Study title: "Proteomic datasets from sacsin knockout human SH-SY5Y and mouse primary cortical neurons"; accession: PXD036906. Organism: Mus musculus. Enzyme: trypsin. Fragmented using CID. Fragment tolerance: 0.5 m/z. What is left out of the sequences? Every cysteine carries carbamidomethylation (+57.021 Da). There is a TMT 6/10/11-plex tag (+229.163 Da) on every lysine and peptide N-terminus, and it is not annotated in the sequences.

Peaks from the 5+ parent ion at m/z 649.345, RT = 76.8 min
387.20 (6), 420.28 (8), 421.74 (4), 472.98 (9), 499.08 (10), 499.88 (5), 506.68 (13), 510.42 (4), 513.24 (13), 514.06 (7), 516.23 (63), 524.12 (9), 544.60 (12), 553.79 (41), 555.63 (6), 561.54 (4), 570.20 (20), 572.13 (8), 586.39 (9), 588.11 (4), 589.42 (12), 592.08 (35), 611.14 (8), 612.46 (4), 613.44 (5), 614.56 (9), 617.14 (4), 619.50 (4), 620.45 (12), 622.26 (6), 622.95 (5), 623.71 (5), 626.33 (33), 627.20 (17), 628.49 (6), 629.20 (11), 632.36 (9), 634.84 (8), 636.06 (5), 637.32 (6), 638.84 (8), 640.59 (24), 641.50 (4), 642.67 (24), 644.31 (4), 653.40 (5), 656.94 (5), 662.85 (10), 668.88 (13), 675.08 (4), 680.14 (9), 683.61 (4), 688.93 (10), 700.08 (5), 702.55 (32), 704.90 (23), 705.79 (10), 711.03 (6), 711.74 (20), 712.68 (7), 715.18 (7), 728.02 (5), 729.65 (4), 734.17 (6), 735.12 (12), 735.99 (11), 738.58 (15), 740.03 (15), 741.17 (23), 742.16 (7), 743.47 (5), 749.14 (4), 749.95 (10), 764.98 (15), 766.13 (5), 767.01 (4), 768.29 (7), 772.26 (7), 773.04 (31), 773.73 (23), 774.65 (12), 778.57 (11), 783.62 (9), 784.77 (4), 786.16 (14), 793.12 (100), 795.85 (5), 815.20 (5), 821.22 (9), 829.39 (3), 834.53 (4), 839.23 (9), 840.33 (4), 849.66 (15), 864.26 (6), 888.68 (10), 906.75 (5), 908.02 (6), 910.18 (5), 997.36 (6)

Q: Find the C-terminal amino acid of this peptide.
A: R = arginine.

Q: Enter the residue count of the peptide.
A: 27 residues.

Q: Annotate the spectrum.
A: 387.20 is y3, 653.40 is y5, 793.12 is y14^2, 849.66 is y15^2, 702.55 is y19^3, 612.46 is b4, 888.68 is b6, 704.90 is b11^2, 773.73 is b12^2, 553.79 is b13^3, 592.08 is b14^3, 513.24 is b3 or b7^2

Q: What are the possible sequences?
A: LAVVEFHLGVNHIDTEELSAGEEHLVR
Match confidence: high

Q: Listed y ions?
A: y3, y5, y14, y15 and y19.